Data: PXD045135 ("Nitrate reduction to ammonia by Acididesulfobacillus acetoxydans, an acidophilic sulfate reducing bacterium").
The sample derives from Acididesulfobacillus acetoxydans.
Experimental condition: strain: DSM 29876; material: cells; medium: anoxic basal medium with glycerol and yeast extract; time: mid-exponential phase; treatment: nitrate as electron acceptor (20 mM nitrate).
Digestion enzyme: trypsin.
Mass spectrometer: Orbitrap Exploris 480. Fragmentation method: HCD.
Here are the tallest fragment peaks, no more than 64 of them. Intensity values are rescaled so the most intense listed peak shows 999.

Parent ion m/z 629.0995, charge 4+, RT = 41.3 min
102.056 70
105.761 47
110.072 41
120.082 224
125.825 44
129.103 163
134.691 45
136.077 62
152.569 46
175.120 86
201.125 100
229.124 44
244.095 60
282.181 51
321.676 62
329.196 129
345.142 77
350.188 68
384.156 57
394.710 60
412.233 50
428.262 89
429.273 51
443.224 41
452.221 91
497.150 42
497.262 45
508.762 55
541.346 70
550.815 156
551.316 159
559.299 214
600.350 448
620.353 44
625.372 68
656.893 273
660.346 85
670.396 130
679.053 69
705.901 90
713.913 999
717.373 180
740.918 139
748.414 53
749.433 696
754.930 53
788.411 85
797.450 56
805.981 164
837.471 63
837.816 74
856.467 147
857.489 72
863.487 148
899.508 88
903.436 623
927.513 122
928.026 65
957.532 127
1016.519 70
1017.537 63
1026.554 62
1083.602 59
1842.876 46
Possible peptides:
- RTPGFTGADLANLVNEAALLSARR	secure
Monoisotopic mass: 2512.3510 Da; Precursor error: +7.1 ppm; Matched intensity: 73%; Cleavages seen: 13 of 23; Species: Acididesulfobacillus acetoxydans
Peak identities: 175.120 [y1], 429.273 [y8 2+], 550.815 [y10 2+], 600.350 [y11 2+], 656.893 [y12 2+], 713.913 [y13 2+], 749.433 [y14 2+], 805.981 [y15 2+], 863.487 [y16 2+], 927.513 [y18 2+], 412.233 [b4], 559.299 [b5], 660.346 [b6], 717.373 [b7], 788.411 [b8], 394.710 [b8 2+], 903.436 [b9], 452.221 [b9 2+], 1016.519 [b10], 508.762 [b10 2+], 1083.602 [y10-NH3], 740.918 [y14-NH3 2+], 797.450 [y15-NH3 2+], 321.676 [b6-H2O 2+], 350.188 [b7-H2O 2+], 443.224 [b9-H2O 2+], 201.125 [int. LS], 244.095 [int. NE], 345.142 [int. TGAD], 428.262 [int. LSAR], 102.056 [imm. E], 120.082 [imm. F], 551.316 [y10 2+ isotope]